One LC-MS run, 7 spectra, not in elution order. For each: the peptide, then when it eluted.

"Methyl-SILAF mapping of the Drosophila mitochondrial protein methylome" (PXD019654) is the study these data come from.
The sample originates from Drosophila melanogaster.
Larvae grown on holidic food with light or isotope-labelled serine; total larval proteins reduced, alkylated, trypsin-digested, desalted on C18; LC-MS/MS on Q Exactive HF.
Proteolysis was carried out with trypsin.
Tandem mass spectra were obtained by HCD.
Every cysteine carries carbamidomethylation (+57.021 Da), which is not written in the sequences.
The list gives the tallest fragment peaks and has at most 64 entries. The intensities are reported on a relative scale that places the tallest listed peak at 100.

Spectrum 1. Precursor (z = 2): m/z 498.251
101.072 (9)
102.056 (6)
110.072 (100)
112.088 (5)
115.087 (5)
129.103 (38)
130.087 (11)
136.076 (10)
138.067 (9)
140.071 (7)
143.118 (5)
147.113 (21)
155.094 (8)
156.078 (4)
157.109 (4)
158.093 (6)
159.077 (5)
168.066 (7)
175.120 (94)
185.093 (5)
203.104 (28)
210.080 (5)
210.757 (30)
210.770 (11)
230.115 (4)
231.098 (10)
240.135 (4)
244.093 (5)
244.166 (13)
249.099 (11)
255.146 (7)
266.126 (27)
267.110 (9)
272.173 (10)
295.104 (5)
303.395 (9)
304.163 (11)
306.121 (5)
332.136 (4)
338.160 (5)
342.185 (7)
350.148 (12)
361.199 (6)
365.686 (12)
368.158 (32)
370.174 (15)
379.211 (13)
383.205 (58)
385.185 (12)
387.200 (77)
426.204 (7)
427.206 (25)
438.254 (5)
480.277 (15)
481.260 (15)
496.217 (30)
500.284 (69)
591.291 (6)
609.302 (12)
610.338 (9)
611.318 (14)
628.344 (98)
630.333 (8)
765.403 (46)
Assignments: [(101.072, "immonium Q"), (102.056, "immonium E"), (110.072, "immonium H"), (112.088, "immonium R-NH3"), (157.109, "y1-H2O"), (158.093, "y1-NH3"), (175.120, "y1"), (203.104, "a2"), (231.098, "b2"), (249.099, "EH-H2O internal"), (266.126, "HQ internal"), (267.110, "EH internal"), (350.148, "b3-H2O"), (368.158, "b3"), (370.174, "y3-NH3"), (379.211, "HQI internal"), (383.205, "y6(2+)"), (387.200, "y3"), (496.217, "b4"), (500.284, "y4"), (591.291, "b5-H2O"), (609.302, "b5"), (610.338, "y5-H2O"), (611.318, "y5-NH3"), (628.344, "y5"), (765.403, "y6")]
Match: TEHQIPDR, 99%
RT (min): 42.7

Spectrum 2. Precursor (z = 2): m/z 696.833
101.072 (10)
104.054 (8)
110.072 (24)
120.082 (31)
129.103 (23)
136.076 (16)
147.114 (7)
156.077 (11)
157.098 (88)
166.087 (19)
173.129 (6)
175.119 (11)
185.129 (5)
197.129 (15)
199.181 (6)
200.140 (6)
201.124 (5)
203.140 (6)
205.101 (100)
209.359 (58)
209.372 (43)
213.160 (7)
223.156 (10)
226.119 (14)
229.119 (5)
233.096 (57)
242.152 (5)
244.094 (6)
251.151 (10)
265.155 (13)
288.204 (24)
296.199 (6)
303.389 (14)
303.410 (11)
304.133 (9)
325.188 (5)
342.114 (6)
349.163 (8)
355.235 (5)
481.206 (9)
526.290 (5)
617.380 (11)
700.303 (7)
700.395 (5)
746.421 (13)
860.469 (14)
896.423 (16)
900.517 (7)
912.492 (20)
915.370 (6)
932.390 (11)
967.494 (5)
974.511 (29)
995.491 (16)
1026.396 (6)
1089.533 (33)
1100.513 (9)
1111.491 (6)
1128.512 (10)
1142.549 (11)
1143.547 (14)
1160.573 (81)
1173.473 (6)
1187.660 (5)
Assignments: [(104.054, "immonium M"), (120.082, "immonium F"), (166.087, "y1"), (197.129, "PV internal"), (205.101, "a2"), (233.096, "b2"), (244.094, "NE internal"), (265.155, "y2"), (296.199, "PVV internal"), (304.133, "b3"), (617.380, "y5"), (746.421, "y6"), (860.469, "y7"), (915.370, "b8-NH3"), (932.390, "b8"), (974.511, "y8"), (1089.533, "y9"), (1100.513, "a10"), (1111.491, "b10-NH3"), (1128.512, "b10"), (1143.547, "y10-NH3"), (1160.573, "y10")]
Match: TMADNNERPVVF, 99%
RT (min): 87.6

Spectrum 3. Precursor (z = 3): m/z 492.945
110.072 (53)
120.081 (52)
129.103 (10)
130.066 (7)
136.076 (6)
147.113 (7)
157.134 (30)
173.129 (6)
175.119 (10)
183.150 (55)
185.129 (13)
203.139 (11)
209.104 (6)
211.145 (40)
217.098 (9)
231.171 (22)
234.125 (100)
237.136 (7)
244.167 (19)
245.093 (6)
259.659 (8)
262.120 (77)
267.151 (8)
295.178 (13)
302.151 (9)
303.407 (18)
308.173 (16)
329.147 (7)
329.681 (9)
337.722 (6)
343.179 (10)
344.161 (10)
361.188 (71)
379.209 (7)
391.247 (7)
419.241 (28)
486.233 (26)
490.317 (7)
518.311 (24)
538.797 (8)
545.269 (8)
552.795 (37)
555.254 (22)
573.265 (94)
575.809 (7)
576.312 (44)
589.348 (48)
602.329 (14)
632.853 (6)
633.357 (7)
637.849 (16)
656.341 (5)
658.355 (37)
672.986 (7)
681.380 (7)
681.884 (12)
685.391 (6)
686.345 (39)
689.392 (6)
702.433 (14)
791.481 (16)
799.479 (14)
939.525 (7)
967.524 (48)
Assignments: [(110.072, "immonium H"), (185.129, "y2-H2O"), (203.139, "y2"), (308.173, "AHV internal"), (379.209, "AHVA internal"), (419.241, "PLAH internal"), (486.233, "b4"), (518.311, "PLAHV internal"), (545.269, "a5"), (552.795, "b10(2+)"), (555.254, "b5-H2O"), (573.265, "b5"), (589.348, "PLAHVA internal"), (602.329, "b11(2+)"), (637.849, "b12(2+)"), (658.355, "a6"), (685.391, "b13-H2O(2+)"), (686.345, "b6"), (791.481, "y8"), (939.525, "a9"), (967.524, "b9")]
Match: VRDDSLPLAHVAIA, 99%
RT (min): 103.0

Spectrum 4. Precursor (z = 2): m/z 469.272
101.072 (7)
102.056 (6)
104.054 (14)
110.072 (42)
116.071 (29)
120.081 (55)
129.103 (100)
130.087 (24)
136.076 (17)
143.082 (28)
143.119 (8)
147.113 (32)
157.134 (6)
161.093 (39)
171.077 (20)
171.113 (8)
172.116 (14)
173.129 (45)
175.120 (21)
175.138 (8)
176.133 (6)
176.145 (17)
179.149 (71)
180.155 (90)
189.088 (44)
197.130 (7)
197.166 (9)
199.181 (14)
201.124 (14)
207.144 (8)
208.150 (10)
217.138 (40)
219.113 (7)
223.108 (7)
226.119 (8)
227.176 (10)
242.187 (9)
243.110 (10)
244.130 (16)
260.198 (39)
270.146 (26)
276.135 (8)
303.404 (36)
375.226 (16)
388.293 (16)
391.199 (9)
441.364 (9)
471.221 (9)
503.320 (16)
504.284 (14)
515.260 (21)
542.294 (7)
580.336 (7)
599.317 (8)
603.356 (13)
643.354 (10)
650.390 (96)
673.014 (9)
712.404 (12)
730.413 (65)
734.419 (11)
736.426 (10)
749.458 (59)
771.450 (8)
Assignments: [(120.081, "immonium F"), (129.103, "y1-H2O"), (130.087, "y1-NH3"), (147.113, "y1"), (161.093, "a2"), (171.077, "b2-H2O"), (189.088, "b2"), (242.187, "y2-H2O"), (260.198, "y2"), (270.146, "b3-H2O"), (388.293, "y3"), (391.199, "FDK internal"), (503.320, "y4"), (504.284, "FDKL internal"), (650.390, "y5"), (749.458, "y6")]
Match: STVFDKLK, 99%
RT (min): 76.2

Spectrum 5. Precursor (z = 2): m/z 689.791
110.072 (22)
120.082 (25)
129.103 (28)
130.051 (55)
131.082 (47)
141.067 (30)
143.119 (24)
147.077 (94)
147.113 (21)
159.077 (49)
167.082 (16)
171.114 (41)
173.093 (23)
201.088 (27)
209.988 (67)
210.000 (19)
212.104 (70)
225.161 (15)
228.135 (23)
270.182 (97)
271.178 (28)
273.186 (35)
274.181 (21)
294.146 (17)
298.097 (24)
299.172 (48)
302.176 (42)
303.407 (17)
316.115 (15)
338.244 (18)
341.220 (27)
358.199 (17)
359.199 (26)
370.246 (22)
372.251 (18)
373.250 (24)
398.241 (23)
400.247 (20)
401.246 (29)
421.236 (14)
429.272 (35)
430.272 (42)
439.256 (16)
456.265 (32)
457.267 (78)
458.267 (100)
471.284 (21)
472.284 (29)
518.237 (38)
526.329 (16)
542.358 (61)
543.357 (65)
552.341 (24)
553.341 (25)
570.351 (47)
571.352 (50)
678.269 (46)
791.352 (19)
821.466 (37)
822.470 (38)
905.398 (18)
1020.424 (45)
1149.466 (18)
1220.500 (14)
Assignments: [(110.072, "immonium H"), (120.082, "immonium F"), (130.051, "y1-NH3"), (131.082, "a2"), (141.067, "b2-H2O"), (147.077, "y1"), (159.077, "b2"), (212.104, "b3-H2O"), (294.146, "y2"), (316.115, "AED internal"), (518.237, "y4"), (678.269, "y5"), (791.352, "y6"), (905.398, "y7"), (1020.424, "y8"), (1149.466, "y9"), (1220.500, "y10")]
Match: ASAEDNLCHSFQ, 99%
RT (min): 76.0

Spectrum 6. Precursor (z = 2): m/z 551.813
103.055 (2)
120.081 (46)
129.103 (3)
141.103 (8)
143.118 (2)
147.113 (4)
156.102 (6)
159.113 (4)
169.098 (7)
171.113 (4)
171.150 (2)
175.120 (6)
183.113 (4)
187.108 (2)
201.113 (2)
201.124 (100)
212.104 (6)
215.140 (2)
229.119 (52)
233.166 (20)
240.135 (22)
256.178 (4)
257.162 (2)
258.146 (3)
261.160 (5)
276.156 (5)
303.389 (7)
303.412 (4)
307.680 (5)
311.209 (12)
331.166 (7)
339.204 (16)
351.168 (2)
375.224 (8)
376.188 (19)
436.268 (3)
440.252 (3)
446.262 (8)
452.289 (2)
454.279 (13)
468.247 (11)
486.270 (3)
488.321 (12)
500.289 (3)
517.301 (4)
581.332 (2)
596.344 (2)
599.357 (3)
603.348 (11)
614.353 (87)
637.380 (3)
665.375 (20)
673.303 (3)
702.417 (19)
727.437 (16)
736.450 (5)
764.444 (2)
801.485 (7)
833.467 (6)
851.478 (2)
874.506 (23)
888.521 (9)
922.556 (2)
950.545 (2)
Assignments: [(120.081, "immonium F"), (129.103, "y1-H2O"), (141.103, "PA-CO internal"), (143.118, "AV-CO internal"), (147.113, "y1"), (169.098, "PA internal"), (171.113, "AV internal"), (201.124, "a2"), (229.119, "b2"), (233.166, "IF-CO internal"), (240.135, "PAA internal"), (258.146, "y2-H2O"), (261.160, "IF internal"), (276.156, "y2"), (307.680, "y6(2+)"), (339.204, "PAAV internal"), (375.224, "y3"), (376.188, "b3"), (446.262, "y4"), (468.247, "PAAVE internal"), (517.301, "y5"), (596.344, "y6-H2O"), (614.353, "y6"), (727.437, "y7"), (874.506, "y8")]
Match: DIFIPAAVEK, 99%
RT (min): 102.4

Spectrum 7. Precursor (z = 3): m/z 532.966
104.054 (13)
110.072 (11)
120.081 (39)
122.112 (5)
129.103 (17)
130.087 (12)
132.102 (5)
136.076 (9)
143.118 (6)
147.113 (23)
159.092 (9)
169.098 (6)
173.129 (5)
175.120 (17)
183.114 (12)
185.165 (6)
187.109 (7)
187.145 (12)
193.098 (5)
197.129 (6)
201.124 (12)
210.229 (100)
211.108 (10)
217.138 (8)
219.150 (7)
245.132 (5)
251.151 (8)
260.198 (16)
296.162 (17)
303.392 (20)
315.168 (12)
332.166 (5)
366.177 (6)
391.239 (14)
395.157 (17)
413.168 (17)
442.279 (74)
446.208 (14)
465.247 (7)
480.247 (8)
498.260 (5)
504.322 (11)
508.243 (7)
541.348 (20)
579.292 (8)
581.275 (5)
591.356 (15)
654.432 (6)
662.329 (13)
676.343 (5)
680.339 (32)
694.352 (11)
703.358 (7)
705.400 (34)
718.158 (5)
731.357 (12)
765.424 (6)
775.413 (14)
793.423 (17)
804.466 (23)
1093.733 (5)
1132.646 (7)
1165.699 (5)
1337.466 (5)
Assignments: [(104.054, "immonium M"), (110.072, "immonium H"), (129.103, "y1-H2O"), (130.087, "y1-NH3"), (147.113, "y1"), (187.109, "a2"), (260.198, "y2"), (315.168, "NSL internal"), (332.166, "SLM internal"), (366.177, "DIH internal"), (391.239, "y3"), (446.208, "NSLM internal"), (465.247, "b4"), (504.322, "y4"), (579.292, "b5"), (591.356, "y5"), (662.329, "b6-H2O"), (680.339, "b6"), (705.400, "y6"), (765.424, "a7"), (775.413, "b7-H2O"), (793.423, "b7"), (804.466, "y7"), (1132.646, "y10")]
Match: VDIHNTLVNSLMIK, 99%
RT (min): 118.0